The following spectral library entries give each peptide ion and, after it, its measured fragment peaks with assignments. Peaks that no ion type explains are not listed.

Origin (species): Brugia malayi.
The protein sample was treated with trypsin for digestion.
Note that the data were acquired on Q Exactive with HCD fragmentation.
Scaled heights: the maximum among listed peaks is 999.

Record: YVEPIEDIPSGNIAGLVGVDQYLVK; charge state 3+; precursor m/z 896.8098
peak(101.071, 77) [immonium Q]
peak(129.102, 269) [y1-H2O]
peak(130.086, 185) [y1-NH3]
peak(136.076, 686) [immonium Y]
peak(147.113, 264) [y1]
peak(157.097, 153) [int VG]
peak(183.149, 452) [int PI-CO]
peak(185.092, 149) [int PS]
peak(211.144, 253) [int PI]
peak(224.103, 80) [int PSG-H2O]
peak(235.144, 619) [a2]
peak(242.113, 64) [int PSG]
peak(242.150, 114) [int IAG]
peak(243.134, 80) [int IE]
peak(244.092, 353) [int DQ]
peak(246.181, 184) [y2]
peak(249.159, 105) [int YL-CO]
peak(263.139, 341) [b2]
peak(272.124, 79) [int GVD]
peak(277.154, 116) [int YL]
peak(340.186, 219) [int EPI]
peak(356.156, 433) [int PSGN]
peak(358.160, 120) [int IED]
peak(359.265, 113) [y3]
peak(392.181, 176) [b3]
peak(407.156, 190) [int DQY]
peak(455.213, 578) [int PIED]
peak(469.241, 166) [int PSGNI]
peak(520.239, 77) [int DQYL]
peak(522.328, 104) [y4]
peak(568.298, 154) [int PIEDI]
peak(650.386, 102) [y5]
peak(731.362, 122) [b6]
peak(765.413, 205) [y6]
peak(846.385, 95) [b7]
peak(864.481, 140) [y7]
peak(865.481, 159) [y17++]
peak(921.503, 999) [y8]
peak(959.472, 465) [b8]
peak(1020.572, 301) [y9]
peak(1190.677, 229) [y11]
peak(1261.715, 128) [y12]
peak(1314.619, 94) [b12]
peak(1555.760, 73) [b15]
Estimated confidence: 0.99